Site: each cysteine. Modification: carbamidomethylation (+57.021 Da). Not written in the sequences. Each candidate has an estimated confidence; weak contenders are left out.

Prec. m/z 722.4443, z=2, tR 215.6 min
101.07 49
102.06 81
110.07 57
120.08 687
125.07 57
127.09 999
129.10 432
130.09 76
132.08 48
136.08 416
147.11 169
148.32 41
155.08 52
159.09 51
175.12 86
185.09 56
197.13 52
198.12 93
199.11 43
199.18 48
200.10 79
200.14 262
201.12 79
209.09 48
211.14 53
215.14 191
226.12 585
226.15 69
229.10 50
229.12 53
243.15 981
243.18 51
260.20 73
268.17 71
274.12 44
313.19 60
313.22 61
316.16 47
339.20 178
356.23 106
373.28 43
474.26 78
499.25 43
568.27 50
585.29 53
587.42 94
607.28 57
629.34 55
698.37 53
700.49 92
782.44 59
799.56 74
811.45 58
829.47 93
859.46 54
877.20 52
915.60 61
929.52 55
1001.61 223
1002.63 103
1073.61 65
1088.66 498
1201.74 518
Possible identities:
#1 (+43.01)-AKLSSDVLTLLIK | near certain, 99%
Modified residues: carbamylation on the N-terminus
Precursor mass error: +2.2 ppm
Share of listed intensity explained: 48%
Cleavages seen: 9 of 12
Source protein: Lon protease homolog, mitochondrial (LONP1, P36776)
Species: Homo sapiens
Stretches of unproven order: A1-K2, S5-D6, T9-L10
Fragment assignments:
147.11	y_1
260.20	y_2
373.28	y_3
587.42	y_5
700.49	y_6
799.56	y_7
1001.61	y_9
1088.66	y_10
1201.74	y_11
243.15	b_2
356.23	b_3
129.10	y_1-H2O
130.09	y_1-NH3
226.12	b_2-NH3
339.20	b_3-NH3
197.13	internal LT-H2O
201.12	internal LS
215.14	internal LT

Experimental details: The sample was obtained from Homo sapiens. Protein digestion was performed with trypsin. These are HCD spectra.